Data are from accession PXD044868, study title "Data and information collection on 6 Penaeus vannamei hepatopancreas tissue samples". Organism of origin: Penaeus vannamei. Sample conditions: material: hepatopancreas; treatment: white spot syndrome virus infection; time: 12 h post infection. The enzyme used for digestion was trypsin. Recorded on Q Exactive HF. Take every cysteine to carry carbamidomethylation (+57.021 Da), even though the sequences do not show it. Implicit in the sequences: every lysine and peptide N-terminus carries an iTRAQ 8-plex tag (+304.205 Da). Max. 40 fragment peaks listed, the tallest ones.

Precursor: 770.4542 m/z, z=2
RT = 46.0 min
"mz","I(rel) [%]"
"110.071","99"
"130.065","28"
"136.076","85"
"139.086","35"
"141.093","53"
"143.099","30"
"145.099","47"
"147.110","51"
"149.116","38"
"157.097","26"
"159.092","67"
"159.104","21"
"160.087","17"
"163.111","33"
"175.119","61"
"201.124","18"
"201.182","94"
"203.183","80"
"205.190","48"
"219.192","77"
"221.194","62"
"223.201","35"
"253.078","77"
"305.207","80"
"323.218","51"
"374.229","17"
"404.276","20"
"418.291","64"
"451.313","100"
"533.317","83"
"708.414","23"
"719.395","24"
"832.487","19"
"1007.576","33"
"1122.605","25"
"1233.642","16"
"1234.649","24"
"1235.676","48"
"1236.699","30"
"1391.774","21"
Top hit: LDWIEQK
Match confidence: 0.95
Modifications: only the fixed ones
Monoisotopic mass: 1538.8918 Da
Cleavages seen: 5 of 6
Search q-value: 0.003
Specificity: one end was not made by the enzyme
Stretches of unproven order: E5-Q6
Assigned peaks: 451.313 [y1], 708.414 [y3], 1007.576 [y5], 1122.605 [y6], 418.291 [b1], 533.317 [b2], 719.395 [b3], 832.487 [b4], 159.092 [imm W]